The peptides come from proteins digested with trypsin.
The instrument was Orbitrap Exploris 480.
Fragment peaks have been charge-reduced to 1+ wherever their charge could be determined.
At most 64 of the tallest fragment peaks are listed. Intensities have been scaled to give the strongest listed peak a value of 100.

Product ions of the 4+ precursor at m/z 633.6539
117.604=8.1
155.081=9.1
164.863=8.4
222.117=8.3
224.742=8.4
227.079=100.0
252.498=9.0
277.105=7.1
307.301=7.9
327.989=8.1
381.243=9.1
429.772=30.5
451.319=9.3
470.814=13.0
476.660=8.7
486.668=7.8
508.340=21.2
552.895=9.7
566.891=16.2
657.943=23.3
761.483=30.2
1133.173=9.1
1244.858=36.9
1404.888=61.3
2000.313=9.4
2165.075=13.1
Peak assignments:
y1 451.319
y2 508.340
y5 761.483
y5^2+ 381.243
y6^2+ 429.772
b6 1244.858
b7 1404.888
int. GP 155.081
Best hit: (+304.21)-LK(+304.21)APILC(+57.02)LVGPPGVGK(+304.21), 90%
Mods: a TMTpro tag on the N-terminus, a TMTpro tag on K2, carbamidomethylation on C7 and a TMTpro tag on K16
Monoisotopic mass: 2530.5855 Da
Mass error: +0.4 ppm
Order not fixed by the main ion series: L1-L6, L8-G10, P12-V14